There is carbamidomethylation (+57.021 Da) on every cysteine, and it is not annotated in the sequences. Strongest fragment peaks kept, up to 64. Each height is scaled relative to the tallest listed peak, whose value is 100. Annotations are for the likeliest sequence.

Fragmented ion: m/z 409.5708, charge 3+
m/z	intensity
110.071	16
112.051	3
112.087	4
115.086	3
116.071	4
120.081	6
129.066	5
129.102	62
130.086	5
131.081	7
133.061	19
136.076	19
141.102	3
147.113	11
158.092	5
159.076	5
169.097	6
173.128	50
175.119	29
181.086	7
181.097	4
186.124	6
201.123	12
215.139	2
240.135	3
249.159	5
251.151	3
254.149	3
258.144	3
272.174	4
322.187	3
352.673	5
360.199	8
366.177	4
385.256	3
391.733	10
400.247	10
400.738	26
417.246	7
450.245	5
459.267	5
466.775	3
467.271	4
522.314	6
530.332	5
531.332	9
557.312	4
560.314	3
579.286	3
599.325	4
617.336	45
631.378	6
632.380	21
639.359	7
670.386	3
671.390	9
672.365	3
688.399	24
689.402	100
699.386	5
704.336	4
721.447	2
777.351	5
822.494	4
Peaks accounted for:
mz,ion
110.071,imm(H)
112.087,imm(R-17)
136.076,imm(Y)
158.092,y1-17
175.119,y1
249.159,a2
272.174,y2
385.256,y3
466.775,y8-18^2+
467.271,y8-17^2+
522.314,y4
557.312,y9^2+
721.447,y6
822.494,y7
Call: IYQTAKHLPR
Confidence in the match: almost certain
Mods: none | Formula: C56H91N17O14 | Calculated mass: 1225.6931 Da | Mass error: -2.1 ppm | Bond coverage: 7 of 9

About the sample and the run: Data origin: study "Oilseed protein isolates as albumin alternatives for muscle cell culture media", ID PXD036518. Experimental condition: organism: Brassica napus; material: rapeseed protein isolate; extract: alkaline extraction, acid precipitation, soluble at pH 7.2, ultrafiltration 3 kDa. For digestion, trypsin was used. Spectra from Orbitrap Exploris 480, fragmentation method HCD.